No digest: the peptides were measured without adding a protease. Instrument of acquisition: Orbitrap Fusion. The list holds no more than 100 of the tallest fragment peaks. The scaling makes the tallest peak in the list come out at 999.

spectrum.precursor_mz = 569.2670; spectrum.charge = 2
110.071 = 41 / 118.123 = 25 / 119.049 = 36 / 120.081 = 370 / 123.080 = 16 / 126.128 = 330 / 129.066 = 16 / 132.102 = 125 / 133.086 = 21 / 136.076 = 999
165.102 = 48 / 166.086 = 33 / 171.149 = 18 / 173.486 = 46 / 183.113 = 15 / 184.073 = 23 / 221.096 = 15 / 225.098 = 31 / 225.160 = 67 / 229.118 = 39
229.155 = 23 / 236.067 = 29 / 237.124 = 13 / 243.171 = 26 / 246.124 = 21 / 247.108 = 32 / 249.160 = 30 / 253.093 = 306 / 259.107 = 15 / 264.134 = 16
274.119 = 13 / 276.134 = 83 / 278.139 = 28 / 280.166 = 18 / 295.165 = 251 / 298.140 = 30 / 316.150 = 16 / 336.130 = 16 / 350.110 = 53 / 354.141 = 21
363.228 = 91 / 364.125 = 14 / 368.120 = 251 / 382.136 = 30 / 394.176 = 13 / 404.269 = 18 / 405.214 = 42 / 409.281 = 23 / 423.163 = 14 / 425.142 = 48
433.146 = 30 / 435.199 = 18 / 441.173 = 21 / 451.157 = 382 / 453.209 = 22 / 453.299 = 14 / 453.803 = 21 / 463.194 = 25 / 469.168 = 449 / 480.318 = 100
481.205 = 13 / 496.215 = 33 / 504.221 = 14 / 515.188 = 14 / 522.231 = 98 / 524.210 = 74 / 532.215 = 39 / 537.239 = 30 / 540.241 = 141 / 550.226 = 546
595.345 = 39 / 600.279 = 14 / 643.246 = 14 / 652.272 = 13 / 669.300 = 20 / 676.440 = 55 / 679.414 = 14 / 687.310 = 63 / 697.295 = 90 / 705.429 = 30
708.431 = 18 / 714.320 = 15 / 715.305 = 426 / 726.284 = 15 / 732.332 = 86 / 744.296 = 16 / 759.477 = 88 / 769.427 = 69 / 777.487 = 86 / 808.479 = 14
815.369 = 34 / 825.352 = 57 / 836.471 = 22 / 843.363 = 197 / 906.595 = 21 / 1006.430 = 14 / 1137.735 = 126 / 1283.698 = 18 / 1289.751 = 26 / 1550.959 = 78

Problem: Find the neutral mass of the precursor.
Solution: 1136.519 Da, the result of (m/z minus 1.00728) times 2.

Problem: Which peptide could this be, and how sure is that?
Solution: DHDTVFQYL
ID confidence: confident, 99%
Other candidates: none

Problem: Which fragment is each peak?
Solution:
y1 +L: 132.102
y2 +Y: 295.165
b2 +DH: 253.093
b3 +D: 368.120
b4 +T: 469.168
b6 +VF: 715.305
b7 +Q: 843.363
b8 +Y: 1006.430
y3-H2O: 405.214
b3-H2O: 350.110
b4-H2O: 451.157
b5-H2O: 550.226
b6-H2O: 697.295
b7-H2O: 825.352
a2: 225.098
a4: 441.173
a6: 687.310
a7: 815.369
internal FQ: 276.134
internal DTV-H2O: 298.140
internal DTV: 316.150
internal HDT-H2O: 336.130
internal HDT: 354.141
internal HDTV: 453.209
immonium H: 110.071
immonium F: 120.081
immonium Y: 136.076

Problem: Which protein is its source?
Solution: Protein NLRC5 (NLRC5, Q86WI3), residues 287 to 295.